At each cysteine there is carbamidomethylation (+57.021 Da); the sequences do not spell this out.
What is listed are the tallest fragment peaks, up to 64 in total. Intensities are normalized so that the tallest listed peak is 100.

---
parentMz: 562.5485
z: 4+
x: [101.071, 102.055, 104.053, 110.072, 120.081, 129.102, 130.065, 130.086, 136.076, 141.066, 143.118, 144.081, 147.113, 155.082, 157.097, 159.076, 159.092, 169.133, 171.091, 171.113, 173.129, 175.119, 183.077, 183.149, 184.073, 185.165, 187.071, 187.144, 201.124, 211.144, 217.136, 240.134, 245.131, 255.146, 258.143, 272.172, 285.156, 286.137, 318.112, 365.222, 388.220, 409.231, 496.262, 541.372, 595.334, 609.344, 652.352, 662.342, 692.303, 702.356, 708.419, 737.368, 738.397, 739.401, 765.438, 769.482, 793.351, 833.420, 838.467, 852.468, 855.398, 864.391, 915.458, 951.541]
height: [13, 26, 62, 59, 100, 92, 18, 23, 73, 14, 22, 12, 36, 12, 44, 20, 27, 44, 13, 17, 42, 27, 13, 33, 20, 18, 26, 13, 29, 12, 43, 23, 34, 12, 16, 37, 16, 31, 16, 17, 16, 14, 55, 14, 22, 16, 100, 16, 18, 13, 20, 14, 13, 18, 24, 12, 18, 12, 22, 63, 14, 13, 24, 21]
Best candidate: VGEMMTINHGLLVSLGVSHPR (0.99)
Modified residues: none | Molecular formula: C97H163N29O28S2 | Monoisotopic mass: 2246.1664 Da | Error: -0.7 ppm | Share of listed intensity explained: 41% | Cleavages seen: 11 of 20 | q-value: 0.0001 | Source protein: Mevalonate kinase (NCU03633, Q1K7Q1) | Location: 383-403 | Measured neutral mass: 2246.165 Da
Labelled peaks: 175.119 -> y1 +R; 272.172 -> y2 +P; 409.231 -> y3 +H; 496.262 -> y4 +S; 595.334 -> y5 +V; 652.352 -> y6 +G; 765.438 -> y7 +L; 852.468 -> y8 +S; 951.541 -> y9 +V; 157.097 -> b2 +VG; 286.137 -> b3 +E; 255.146 -> y2-NH3; 129.102 -> a2; 258.143 -> a3; 318.112 -> int. GEM; 102.055 -> imm. E; 104.053 -> imm. M; 110.072 -> imm. H

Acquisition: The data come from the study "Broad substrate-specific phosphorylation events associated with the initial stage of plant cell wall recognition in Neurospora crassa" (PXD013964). The sample is from Neurospora crassa. The sample: strain: FGSC 2489; genotype: wild type; medium: Vogel's salts, pre-grown on 2% sucrose; treatment: glucomannodextrins; dose: 2 mM; time: 2 minute. Proteins were cut into peptides with trypsin. Instrument used: Q Exactive.